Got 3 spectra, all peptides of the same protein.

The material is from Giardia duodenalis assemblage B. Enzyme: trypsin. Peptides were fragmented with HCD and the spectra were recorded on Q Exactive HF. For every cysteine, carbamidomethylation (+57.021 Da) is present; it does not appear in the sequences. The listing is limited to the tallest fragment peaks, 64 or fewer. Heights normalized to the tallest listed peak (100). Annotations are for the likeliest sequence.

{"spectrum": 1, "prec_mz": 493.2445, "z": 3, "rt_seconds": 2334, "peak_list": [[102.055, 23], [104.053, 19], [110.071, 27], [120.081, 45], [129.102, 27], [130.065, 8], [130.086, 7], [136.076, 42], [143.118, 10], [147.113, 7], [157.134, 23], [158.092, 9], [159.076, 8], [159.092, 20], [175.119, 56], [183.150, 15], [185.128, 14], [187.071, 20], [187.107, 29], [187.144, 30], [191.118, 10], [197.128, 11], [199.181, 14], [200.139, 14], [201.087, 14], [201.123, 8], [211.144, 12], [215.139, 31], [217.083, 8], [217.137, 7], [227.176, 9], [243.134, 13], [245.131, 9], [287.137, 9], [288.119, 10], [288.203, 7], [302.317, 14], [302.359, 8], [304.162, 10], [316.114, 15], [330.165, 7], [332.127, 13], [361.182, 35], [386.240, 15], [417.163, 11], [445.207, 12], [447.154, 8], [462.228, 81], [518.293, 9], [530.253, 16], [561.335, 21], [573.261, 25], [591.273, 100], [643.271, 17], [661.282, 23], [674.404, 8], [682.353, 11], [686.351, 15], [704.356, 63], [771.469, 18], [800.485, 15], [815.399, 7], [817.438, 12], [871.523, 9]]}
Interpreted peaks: 175.119 is y1 | 304.162 is y2 | 361.182 is y3 | 462.228 is y4 | 591.273 is y5 | 704.356 is y6 | 817.438 is y7 | 215.139 is b2 | 330.165 is b3 | 661.282 is b6 | 158.092 is y1-NH3 | 287.137 is y2-NH3 | 445.207 is y4-NH3 | 573.261 is y5-H2O | 686.351 is y6-H2O | 197.128 is b2-H2O | 643.271 is b6-H2O | 187.144 is a2 | 159.076 is internal TG | 187.071 is internal DA | 199.181 is internal LL-CO | 201.087 is internal AE | 217.083 is internal TD | 217.137 is internal ML-CO | 227.176 is internal LL | 243.134 is internal LE | 245.131 is internal ML | 288.119 is internal TDA | 316.114 is internal DAE | 332.127 is internal AEM | 417.163 is internal TDAE | 447.154 is internal DAEM | 102.055 is imm(E) | 104.053 is imm(M)
Proposed sequence: LTDAEMLLETGER (confidence 99%)

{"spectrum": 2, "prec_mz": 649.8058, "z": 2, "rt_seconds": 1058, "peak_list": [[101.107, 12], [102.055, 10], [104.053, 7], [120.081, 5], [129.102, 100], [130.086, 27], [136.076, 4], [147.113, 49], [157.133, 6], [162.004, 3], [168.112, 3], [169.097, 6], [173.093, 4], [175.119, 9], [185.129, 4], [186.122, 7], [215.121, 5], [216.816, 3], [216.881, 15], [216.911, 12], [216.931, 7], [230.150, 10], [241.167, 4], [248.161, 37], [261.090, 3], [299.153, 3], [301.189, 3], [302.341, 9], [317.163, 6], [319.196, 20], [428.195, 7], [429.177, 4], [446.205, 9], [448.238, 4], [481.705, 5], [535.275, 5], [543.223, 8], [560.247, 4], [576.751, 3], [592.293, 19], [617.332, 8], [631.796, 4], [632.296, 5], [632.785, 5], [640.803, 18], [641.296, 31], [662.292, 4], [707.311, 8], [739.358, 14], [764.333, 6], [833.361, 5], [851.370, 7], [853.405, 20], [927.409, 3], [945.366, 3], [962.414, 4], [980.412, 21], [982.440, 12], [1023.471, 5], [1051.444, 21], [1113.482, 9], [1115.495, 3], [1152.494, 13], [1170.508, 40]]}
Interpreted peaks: 147.113 is y1 | 248.161 is y2 | 319.196 is y3 | 448.238 is y4 | 535.275 is y5 | 592.293 is y6 | 739.358 is y7 | 853.405 is y8 | 982.440 is y9 | 1113.482 is y10 | 1170.508 is y11 | 186.122 is b2 | 317.163 is b3 | 446.205 is b4 | 560.247 is b5 | 707.311 is b6 | 764.333 is b7 | 851.370 is b8 | 980.412 is b9 | 1051.444 is b10 | 1152.494 is b11 | 576.751 is b11++ | 129.102 is y1-H2O | 130.086 is y1-NH3 | 230.150 is y2-H2O | 301.189 is y3-H2O | 168.112 is b2-H2O | 169.097 is b2-NH3 | 299.153 is b3-H2O | 428.195 is b4-H2O | 429.177 is b4-NH3 | 543.223 is b5-NH3 | 833.361 is b8-H2O | 481.705 is b9-H2O++ | 101.107 is a1 | 640.803 is parent-H2O++ | 641.296 is parent-NH3++ | 173.093 is internal AT | 261.090 is internal ME | 102.055 is imm(E) | 104.053 is imm(M) | 120.081 is imm(F)
Proposed sequence: KGMENFGSEATK (confidence 99%)

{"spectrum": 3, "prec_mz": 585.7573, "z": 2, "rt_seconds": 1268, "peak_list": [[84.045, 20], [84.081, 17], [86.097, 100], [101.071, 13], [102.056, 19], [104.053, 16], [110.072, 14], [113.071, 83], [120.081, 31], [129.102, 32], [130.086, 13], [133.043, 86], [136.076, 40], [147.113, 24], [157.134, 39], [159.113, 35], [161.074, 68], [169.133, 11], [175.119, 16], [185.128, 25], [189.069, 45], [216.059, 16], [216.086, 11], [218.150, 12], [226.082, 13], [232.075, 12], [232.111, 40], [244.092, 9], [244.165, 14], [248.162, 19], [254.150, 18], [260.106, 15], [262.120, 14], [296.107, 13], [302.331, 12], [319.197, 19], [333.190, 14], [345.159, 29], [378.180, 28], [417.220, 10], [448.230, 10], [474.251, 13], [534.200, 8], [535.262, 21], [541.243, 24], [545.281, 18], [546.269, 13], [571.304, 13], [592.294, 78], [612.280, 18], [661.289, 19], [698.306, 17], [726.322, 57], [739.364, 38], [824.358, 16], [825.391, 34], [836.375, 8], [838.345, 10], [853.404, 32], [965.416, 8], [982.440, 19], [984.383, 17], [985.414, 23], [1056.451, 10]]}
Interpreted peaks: 147.113 is y1 | 248.162 is y2 | 319.197 is y3 | 592.294 is y6 | 739.364 is y7 | 853.404 is y8 | 982.440 is y9 | 189.069 is b2 | 129.102 is y1-H2O | 130.086 is y1-NH3 | 836.375 is y8-NH3 | 965.416 is y9-NH3 | 161.074 is a2 | 84.045 is imm(E-H2O) | 84.081 is imm(K-NH3) | 102.056 is imm(E) | 104.053 is imm(M) | 120.081 is imm(F)
Proposed sequence: GMENFGSEATK (confidence 99%)
Likely interfering peptide: LACVNAYCAK/2 at m/z 585.27, with 185.128 is b2 | 218.150 is y2 | 345.159 is b3 | 378.180 is y3 | 541.243 is y4 | 612.280 is y5 | 726.322 is y6 | 825.391 is y7

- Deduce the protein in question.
  Protein 21.1 (QR46_3980, A0A132NQP7).

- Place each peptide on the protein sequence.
  KGMENFGSEATK (224-235), GMENFGSEATK (225-235), LTDAEMLLETGER (305-317).

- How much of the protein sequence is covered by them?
  Residue count: 25 covered of 330 total (8%).